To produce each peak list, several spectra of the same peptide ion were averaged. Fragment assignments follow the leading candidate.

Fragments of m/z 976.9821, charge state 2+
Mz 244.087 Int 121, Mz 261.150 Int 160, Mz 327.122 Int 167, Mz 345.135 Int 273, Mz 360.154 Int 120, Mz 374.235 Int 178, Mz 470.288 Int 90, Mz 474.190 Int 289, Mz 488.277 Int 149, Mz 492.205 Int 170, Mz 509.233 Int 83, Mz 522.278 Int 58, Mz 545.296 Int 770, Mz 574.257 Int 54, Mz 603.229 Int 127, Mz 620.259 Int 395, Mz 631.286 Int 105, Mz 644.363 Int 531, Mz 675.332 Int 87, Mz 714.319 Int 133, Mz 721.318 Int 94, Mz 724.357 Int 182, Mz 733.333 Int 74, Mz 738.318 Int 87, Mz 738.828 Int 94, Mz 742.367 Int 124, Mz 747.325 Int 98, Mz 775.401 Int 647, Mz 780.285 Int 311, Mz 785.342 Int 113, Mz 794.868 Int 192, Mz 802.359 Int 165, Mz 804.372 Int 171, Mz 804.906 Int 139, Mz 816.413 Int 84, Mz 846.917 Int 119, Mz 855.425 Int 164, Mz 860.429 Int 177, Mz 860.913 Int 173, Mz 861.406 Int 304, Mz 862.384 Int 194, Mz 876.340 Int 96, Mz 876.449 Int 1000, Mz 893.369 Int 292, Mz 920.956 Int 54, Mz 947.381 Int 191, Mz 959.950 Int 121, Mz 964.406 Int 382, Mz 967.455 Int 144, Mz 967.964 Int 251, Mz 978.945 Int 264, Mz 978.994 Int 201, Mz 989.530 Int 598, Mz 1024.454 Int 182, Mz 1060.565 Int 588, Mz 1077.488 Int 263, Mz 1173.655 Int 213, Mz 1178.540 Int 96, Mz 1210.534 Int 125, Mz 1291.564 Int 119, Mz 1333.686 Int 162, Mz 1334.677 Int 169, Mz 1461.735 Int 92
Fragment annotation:
m/z 244.087: b2
m/z 261.150: y3
m/z 327.122: b3-H2O
m/z 345.135: b3
m/z 374.235: y4
m/z 474.190: b4-H2O
m/z 488.277: y5
m/z 492.205: b4
m/z 522.278: y11-NH3 2+
m/z 545.296: y6
m/z 603.229: b5-NH3
m/z 620.259: b5
m/z 644.363: y7
m/z 775.401: y8
m/z 780.285: b6
m/z 804.906: y15 2+
m/z 846.917: y16-NH3 2+
m/z 855.425: y16 2+
m/z 876.340: b7-NH3
m/z 876.449: y9
m/z 893.369: b7
m/z 947.381: b8-NH3
m/z 964.406: b8
m/z 967.964: precursor-H2O 2+
m/z 989.530: y10
m/z 1060.565: y11
m/z 1077.488: b9
m/z 1173.655: y12
m/z 1178.540: b10
m/z 1291.564: b11-H2O
m/z 1333.686: y13
m/z 1334.677: y13 isotope
m/z 1461.735: y14
Best match: NETFQC[+57.0215]LALTMVGNIGGK [confident, 99%]
Modified residues: carbamidomethylation on C6; Calculated mass: 1951.9496 Da; Cleavages seen: 14 of 17

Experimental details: The sample is from Zea mays. Dissociation method: CID.